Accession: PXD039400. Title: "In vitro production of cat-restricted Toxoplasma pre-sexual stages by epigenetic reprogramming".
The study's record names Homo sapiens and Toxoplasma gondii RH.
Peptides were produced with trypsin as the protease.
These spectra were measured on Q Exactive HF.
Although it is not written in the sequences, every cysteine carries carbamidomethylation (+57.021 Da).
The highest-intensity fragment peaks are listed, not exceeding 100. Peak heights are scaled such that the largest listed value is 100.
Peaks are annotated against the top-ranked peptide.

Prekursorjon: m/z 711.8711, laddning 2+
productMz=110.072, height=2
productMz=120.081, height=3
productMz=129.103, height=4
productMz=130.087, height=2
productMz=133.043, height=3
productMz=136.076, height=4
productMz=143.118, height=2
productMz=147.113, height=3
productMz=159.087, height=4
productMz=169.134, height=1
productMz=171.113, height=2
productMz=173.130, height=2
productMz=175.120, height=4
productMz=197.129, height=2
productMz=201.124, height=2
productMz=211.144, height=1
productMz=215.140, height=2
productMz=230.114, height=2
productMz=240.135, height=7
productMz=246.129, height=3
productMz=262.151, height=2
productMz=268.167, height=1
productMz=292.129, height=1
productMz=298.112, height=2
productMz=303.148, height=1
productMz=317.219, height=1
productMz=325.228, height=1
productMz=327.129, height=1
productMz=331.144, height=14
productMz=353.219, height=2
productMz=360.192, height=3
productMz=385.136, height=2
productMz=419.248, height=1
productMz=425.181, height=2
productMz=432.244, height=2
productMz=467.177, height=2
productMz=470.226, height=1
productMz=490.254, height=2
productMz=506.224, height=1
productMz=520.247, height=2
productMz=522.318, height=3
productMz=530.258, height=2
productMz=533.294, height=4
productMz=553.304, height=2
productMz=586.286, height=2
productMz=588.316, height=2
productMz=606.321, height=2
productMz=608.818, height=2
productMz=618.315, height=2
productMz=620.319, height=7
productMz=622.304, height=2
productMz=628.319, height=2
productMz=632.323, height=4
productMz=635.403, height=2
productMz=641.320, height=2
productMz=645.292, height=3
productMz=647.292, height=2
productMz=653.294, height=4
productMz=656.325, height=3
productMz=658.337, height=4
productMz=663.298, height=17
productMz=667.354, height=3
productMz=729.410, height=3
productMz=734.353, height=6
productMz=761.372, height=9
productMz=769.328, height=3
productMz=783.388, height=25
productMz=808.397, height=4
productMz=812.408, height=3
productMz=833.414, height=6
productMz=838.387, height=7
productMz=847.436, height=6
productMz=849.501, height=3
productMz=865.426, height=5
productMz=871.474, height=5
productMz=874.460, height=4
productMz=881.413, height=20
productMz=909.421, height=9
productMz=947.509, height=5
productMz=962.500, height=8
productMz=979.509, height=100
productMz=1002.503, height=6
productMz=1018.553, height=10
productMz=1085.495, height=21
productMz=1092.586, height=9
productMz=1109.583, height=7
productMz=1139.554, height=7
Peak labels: y(1) = 147.11; y(3) = 317.22; y(4) = 432.24; y(5) = 533.29; y(6) = 620.32; y(7) = 783.39; y(9) = 979.51; y(9)^2+ = 490.25; y(10) = 1092.59; b(2) = 171.11; b(3) = 331.14; y(1)-18 = 129.10; y(1)-17 = 130.09; y(2)-17 = 201.12; y(8)-17 = 865.43; a(2) = 143.12; a(3) = 303.15; PV-28 internal = 169.13; PV internal = 197.13; LP internal = 211.14; PVY internal = 360.19; YSTD internal = 467.18; PVYSTD internal = 663.30; imm(C(cam)) = 133.04; imm(Y) = 136.08
Sequence: GLCLPVYSTDVAK [99%]
Modified residues: only the fixed ones | Elemental formula: C63H103N15O20S | Theoretical neutral mass: 1421.7225 Da | Bonds covered: 9 of 12 | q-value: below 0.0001 | Protein match: SAG-related sequence SRS44 (BN1205_081610, B9QEX1) | Protein positions: 570-582 | Taxon: Toxoplasma gondii